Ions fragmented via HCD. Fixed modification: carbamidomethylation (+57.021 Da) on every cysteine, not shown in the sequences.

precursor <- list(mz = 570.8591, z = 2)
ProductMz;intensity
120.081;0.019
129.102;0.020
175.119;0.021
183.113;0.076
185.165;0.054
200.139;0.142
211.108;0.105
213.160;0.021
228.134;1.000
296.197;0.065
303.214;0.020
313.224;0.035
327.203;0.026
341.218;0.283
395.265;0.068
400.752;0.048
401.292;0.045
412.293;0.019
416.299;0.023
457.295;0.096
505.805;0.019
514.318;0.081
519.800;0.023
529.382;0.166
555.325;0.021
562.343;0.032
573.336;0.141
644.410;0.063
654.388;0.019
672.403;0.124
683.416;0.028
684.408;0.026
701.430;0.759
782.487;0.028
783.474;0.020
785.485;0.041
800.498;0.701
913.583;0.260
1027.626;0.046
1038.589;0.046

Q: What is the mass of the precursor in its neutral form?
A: Result 1139.704 Da; calc: (m/z − 1.00728) × 2.

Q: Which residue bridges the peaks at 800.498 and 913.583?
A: Gap: 113.085 | Match: leucine or isoleucine (L/I) | Residue mass: 113.084

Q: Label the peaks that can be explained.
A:
129.10 → y1-H2O
185.17 → IV-CO internal
200.14 → a2
211.11 → b2-NH3
213.16 → IV internal
228.13 → b2
303.21 → y2
313.22 → a3
327.20 → NIV internal
341.22 → b3
400.75 → y7++
416.30 → y3
457.30 → y8++
505.81 → y9-NH3++
514.32 → y9++
529.38 → y4
562.34 → prec-NH3++
644.41 → y5
683.42 → y6-H2O
684.41 → y6-NH3
701.43 → y6
782.49 → y7-H2O
783.47 → y7-NH3
800.50 → y7
913.58 → y8
1027.63 → y9

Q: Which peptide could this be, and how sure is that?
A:
* LNIVGDLLRK | 99%

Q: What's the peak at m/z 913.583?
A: The signal at m/z 913.583 is annotated y8: the last 8 residues (IVGDLLRK), charge 1+.

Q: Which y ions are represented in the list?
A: y2, y3, y4, y5, y6, y7, y8 and y9.

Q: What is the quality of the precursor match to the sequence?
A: theoretical_mz=570.8586; error=+0.9 ppm.